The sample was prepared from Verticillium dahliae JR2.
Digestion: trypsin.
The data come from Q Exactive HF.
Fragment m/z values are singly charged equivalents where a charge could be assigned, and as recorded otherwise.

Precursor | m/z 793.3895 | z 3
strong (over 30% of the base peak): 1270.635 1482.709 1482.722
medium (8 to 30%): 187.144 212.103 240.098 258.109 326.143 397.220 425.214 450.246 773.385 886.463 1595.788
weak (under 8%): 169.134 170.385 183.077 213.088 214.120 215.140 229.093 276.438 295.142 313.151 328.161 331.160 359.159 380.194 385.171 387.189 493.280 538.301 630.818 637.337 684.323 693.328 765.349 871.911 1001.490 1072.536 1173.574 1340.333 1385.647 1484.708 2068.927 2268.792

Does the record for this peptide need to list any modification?
Yes, list acetylation on the N-terminus.

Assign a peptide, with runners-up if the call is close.
(ac)-ASGTPNNVLPDPTADLHWGAFR
Chance of being right: 99%
Alternatives: nothing close

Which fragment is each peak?
y_11 1270.635, y_13 1482.709, int. PNN 326.143, int. PNNV 425.214, y_14 1595.788, y_6 773.385, b_3-H2O 240.098, y_7 886.463, y_4 450.246, int. PN 212.103, b_3 258.109, y_9 1072.536, y_8 1001.490, int. PD 213.088, int. DPTA 385.171, b_8-H2O 765.349, y_12 1385.647, y_10 1173.574, b_4 359.159, b_2-H2O 183.077, int. TPN 313.151, a_4 331.160, y_12++ 693.328, y_6++ 387.189, int. NNV 328.161, b_17++ 871.911, y_12-H2O++ 684.323, int. NN 229.093

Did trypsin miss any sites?
None present.

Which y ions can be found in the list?
y4, y6, y7, y8, y9, y10, y11, y12, y13 and y14.